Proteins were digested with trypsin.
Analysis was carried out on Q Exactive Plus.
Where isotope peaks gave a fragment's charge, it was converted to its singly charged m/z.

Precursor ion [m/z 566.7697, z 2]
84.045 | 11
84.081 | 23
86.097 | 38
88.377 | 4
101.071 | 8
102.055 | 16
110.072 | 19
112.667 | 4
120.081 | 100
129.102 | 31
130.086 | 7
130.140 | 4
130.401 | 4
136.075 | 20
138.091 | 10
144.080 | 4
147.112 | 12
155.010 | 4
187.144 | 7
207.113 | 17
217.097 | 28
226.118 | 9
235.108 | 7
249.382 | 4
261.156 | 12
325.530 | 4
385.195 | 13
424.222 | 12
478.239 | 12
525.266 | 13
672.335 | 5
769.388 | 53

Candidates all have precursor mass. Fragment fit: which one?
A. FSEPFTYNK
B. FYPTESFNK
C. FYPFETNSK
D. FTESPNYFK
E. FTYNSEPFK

(A)
The b and y ions that match come to 8 for A, 2 for B, 1 for C, 1 for D and 1 for E.

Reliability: 0.99
What each peak is:
- immonium F, 120.081
- y6, 769.388
- y1-H2O, 129.102
- b2-H2O, 217.097
- immonium K-NH3, 84.081
- immonium Y, 136.075
- a2, 207.113
- immonium E, 102.055
- y6++, 385.195
- y4, 525.266
- y3, 424.222
- y1, 147.112
- y2, 261.156
- immonium E-H2O, 84.045
- b2, 235.108
- y1-NH3, 130.086
- y5, 672.335